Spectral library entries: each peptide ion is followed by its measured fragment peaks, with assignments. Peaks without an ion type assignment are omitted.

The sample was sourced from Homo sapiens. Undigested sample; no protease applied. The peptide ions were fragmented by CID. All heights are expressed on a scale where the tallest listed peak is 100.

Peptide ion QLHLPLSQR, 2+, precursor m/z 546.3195
224.139 13 b2-H2O+
251.150 4 int(LH)
361.198 8 b3-H2O+
362.182 19 b3-NH3+
379.208 2 b3+
390.210 2 y3+
425.749 19 y7++
474.282 11 b4-H2O+
475.266 25 b4-NH3+
492.294 3 b4+
503.289 2 y4+
600.347 100 y5+
685.403 1 b6-NH3+
713.432 21 y6+
850.490 35 y7+
Certainty: 99%

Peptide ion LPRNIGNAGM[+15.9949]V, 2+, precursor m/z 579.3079
322.143 23 y3+
393.178 20 y4+
512.257 93 b10-NH3++
520.769 100 b10++
547.310 86 precursor-CH4SO++
564.244 40 y6+
594.373 32 b5+
651.397 21 b6+
765.437 39 b7+
836.472 59 b8+
893.498 44 b9+
Certainty: 99%

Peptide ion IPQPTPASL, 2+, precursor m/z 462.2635
132.102 2 y1+
201.123 5 y2-H2O+
219.134 17 y2+
339.202 5 b3+
369.213 16 y4-H2O+
387.224 69 y4+
519.292 2 b5-H2O+
537.303 100 b5+
567.314 3 y6-H2O+
585.325 5 y6+
705.392 19 b7+
774.411 8 b8-H2O+
792.421 32 b8+
Certainty: 99%